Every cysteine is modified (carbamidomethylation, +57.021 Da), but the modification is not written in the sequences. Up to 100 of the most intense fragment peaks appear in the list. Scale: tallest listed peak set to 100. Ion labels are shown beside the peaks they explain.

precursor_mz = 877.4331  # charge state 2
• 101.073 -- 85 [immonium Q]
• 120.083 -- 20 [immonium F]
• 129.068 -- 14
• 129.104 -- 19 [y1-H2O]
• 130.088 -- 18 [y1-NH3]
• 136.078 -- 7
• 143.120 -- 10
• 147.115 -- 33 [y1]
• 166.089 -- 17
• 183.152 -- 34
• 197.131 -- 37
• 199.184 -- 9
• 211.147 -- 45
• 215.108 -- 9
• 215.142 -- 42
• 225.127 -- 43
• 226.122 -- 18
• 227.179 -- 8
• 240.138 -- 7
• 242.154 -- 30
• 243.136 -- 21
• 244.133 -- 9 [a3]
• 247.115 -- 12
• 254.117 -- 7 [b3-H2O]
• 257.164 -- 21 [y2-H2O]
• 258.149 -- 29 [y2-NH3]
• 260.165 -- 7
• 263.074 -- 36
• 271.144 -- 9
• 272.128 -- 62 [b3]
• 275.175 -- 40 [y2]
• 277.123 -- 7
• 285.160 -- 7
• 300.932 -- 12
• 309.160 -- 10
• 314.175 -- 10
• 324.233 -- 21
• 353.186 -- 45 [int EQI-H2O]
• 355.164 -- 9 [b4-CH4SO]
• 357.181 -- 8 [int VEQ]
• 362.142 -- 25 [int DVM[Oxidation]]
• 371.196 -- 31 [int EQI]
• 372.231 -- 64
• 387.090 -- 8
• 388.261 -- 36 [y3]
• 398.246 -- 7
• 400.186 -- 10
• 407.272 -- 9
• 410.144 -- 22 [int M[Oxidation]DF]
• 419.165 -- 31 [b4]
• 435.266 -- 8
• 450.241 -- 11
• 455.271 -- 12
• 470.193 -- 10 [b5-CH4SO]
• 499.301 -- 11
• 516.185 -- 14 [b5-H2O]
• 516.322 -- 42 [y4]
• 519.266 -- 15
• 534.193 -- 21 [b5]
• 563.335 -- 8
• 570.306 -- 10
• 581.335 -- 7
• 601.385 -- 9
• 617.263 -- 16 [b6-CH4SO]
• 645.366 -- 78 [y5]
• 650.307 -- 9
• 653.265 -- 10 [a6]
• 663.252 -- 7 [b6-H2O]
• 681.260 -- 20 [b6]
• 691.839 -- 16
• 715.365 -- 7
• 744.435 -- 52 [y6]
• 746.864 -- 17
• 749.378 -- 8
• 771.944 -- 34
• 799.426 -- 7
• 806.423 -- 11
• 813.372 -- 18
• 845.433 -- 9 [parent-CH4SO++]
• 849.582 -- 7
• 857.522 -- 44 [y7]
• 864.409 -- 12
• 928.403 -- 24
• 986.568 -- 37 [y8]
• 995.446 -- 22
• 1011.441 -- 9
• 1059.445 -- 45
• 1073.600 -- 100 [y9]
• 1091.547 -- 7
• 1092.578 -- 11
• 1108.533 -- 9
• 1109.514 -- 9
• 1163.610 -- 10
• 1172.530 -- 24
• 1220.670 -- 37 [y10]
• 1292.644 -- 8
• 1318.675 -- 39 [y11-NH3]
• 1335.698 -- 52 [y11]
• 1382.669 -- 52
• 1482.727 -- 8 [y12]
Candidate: GDVM[Oxidation]DFSELVEQIQK [99%]
Modifications: oxidation on M4; Calculated mass: 1752.8240 Da; Precursor error: +15.7 ppm; Share of listed intensity explained: 52%; Bond coverage: 12 of 14; Protein's organism: Carnobacterium divergens; Precursor neutral mass: 1752.852 Da; Residues the ladder does not order: G1-V3

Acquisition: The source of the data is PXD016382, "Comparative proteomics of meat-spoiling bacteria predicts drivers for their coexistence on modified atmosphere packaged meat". Conditions of this sample: material: bacterial cells; medium: meat simulation medium; time: exponential growth phase. The sample was digested using trypsin. The spectra come from Q Exactive HF-X, and fragmentation was by HCD.